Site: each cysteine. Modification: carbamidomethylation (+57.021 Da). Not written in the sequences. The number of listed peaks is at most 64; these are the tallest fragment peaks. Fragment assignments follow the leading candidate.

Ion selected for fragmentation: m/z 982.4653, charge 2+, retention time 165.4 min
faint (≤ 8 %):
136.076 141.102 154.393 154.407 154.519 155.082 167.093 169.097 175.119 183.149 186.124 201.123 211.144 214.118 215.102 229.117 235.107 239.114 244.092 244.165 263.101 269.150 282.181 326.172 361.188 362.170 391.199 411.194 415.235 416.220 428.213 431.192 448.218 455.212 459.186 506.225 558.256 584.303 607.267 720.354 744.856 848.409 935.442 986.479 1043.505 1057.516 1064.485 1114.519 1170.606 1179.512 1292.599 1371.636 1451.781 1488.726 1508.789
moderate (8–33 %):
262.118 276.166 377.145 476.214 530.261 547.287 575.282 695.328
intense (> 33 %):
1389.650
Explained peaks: y1+ +R = 175.119, y2+ +T = 276.166, y4+ +DD = 506.225, y5+ +T = 607.267, y6+ +I = 720.354, y8+ +GA = 848.409, y10+ +DT = 1064.485, y11+ +D = 1179.512, y12+ +L = 1292.599, y13+ +P = 1389.650, y13++ = 695.328, y14+ +V = 1488.726, y14++ = 744.856, b2+ +VD = 215.102, b3+ +F = 362.170, b4+ +N = 476.214, b5+ +V = 575.282, y13-H2O+ = 1371.636, b4-NH3+ = 459.186, b5-NH3+ = 558.256, a4+ = 448.218, a5+ = 547.287, internal PL-CO = 183.149, internal NV-CO = 186.124, internal LD-CO = 201.123, internal PL = 211.144, internal NV = 214.118, internal LD = 229.117, internal DF-CO = 235.107, internal FN = 262.118, internal DF = 263.101, internal PLD = 326.172, internal FNV = 361.188, internal DFN = 377.145
Peptide candidates:
#1 VDFNVPLDDTGAITDDTR (confidence 0.99)
Chemical formula: C83H130N22O33; Calculated monoisotopic mass: 1962.9171 Da; Intensity explained: 75%; Residues the ladder does not order: V1-D2, D9-T10, G11-A12

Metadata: Digestion: trypsin. Spectra from Q Exactive, fragmentation method HCD.